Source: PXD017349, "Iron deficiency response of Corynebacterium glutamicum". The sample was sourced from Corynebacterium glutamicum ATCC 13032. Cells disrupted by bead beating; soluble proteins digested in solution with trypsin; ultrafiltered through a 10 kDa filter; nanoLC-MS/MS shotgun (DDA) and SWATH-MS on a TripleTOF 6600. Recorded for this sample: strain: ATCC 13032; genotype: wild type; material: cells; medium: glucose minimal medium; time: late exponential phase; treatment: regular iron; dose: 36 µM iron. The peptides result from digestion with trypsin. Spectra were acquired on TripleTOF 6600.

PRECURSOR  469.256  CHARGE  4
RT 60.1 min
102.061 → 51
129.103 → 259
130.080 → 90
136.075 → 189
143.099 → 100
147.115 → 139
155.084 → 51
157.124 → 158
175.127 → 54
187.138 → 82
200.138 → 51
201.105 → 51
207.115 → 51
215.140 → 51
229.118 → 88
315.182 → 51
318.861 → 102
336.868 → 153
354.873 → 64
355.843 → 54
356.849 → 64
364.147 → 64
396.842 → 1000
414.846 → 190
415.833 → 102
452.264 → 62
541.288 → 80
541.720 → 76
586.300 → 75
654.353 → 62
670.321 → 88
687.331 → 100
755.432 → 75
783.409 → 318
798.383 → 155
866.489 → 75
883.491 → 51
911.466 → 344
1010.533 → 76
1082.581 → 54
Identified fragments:
| m/z | ion |
|---|---|
| 147.115 | y1+ +K |
| 215.140 | b2+ +LT |
| 654.353 | b6+ |
| 783.409 | b7+ +E |
| 911.466 | b8+ +Q |
| 1010.533 | b9+ +V |
| 541.288 | b10++ +A |
| 129.103 | y1-H2O+ |
| 315.182 | internal TGR |
| 136.075 | imm Y |
Putative peptide: LTGRPEEQVALVEAYAK
P(correct): 90%
Close rivals: n/a
Calculated monoisotopic mass: 1872.9945 Da; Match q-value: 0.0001; Protein: Aconitate hydratase A (acn, Q8NQ98); Position in protein: 322-338; Neutral mass: 1872.995 Da